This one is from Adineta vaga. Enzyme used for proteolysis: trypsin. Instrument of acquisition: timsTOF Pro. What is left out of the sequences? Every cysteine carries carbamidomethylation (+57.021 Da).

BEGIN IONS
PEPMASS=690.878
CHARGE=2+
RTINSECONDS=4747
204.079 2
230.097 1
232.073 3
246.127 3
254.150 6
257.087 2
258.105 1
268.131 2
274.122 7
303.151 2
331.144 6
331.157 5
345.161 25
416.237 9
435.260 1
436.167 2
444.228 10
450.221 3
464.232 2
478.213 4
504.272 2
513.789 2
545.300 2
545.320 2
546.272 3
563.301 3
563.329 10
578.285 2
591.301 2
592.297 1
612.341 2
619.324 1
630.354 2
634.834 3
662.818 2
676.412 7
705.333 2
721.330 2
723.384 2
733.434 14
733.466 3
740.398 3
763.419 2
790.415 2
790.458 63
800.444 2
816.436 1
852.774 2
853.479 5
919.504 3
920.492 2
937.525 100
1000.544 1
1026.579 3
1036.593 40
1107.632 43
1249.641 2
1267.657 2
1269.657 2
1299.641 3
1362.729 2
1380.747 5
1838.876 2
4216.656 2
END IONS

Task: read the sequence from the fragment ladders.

Charge 2+ and m/z 690.878 put the neutral mass of the precursor at 1379.741 Da.

Beginning at water plus a proton (19.018), read the y ions from the C-terminus:
y? 563.329: +544.311 = an unread stretch
y? 676.412: +113.083 = L/I
y? 733.434: +57.022 = G
y? 790.458: +57.024 = G
y? 937.525: +147.067 = F
y? 1036.593: +99.068 = V
y? 1107.632: +71.039 = A
y? 1267.657: +160.025 = C(+57.02)
Step from the last y ion to MH+: 113.09 = L/I

For the b series, read from the N-terminus and start from a proton (1.007):
b2 274.122: +273.115 = possibly C(+57.02) + L/I, or S + W
b3 345.161: +71.039 = A
b4 444.228: +99.067 = V
b5 591.301: +147.073 = F
b? 705.333: +114.032 = a mass that would fit N, or G + G

Together the steps give LCAVFGGL<544.311>, with each open stretch written as its mass. Mass does not tell L from I, so L stands for either.

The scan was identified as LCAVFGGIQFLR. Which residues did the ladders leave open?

Gap 544.311 -> QFLR (544.312)
Peptide mass: 1379.738 Da (calculated).

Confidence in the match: very strong, 99%
Ion assignments: y(4) (563.33), y(5) (676.41), y(6) (733.43), y(7) (790.46), y(8) (937.53), y(9) (1036.59), y(10) (1107.63), y(11) (1267.66), b(2) (274.12), b(3) (345.16), b(4) (444.23), b(5) (591.30), b(7) (705.33), y(4)-H2O (545.32), y(8)-NH3 (920.49), a(2) (246.13), a(5) (563.30), parent (1380.75), int. CA-CO (204.08), int. CA (232.07), int. CAV (331.14), int. CAVF (478.21)